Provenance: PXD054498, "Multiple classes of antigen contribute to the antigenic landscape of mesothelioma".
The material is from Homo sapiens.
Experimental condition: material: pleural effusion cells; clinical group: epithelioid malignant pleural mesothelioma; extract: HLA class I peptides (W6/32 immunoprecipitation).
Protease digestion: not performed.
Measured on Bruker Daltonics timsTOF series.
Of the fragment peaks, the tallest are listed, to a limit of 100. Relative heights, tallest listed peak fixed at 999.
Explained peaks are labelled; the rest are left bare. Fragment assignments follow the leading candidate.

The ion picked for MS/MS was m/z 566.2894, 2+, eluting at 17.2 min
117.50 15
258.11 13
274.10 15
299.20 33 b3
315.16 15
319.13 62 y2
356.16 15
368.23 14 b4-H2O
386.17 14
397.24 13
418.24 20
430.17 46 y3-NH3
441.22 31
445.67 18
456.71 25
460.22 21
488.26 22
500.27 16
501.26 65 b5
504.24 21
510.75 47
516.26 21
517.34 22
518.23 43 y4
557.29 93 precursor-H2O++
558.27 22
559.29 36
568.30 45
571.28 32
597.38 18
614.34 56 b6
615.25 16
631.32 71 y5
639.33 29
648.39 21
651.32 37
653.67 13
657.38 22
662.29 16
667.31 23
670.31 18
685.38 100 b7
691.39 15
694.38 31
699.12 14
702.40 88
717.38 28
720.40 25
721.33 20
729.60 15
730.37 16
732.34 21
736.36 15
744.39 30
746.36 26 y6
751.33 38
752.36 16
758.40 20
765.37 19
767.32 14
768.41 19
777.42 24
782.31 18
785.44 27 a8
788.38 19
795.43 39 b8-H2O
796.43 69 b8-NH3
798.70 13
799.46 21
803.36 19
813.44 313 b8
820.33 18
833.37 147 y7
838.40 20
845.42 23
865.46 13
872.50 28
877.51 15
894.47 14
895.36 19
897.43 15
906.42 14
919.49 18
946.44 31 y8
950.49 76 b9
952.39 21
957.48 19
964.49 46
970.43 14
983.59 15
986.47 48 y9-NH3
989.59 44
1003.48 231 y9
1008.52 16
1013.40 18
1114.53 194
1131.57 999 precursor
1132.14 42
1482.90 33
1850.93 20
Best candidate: KGISDLAQHY
Confidence: 99%
Other possibilities: none in contention
Mods: none | Error: -6.9 ppm | Share of listed intensity explained: 57% | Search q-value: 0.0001 | Species: Homo sapiens | Order not shown by the fragments: none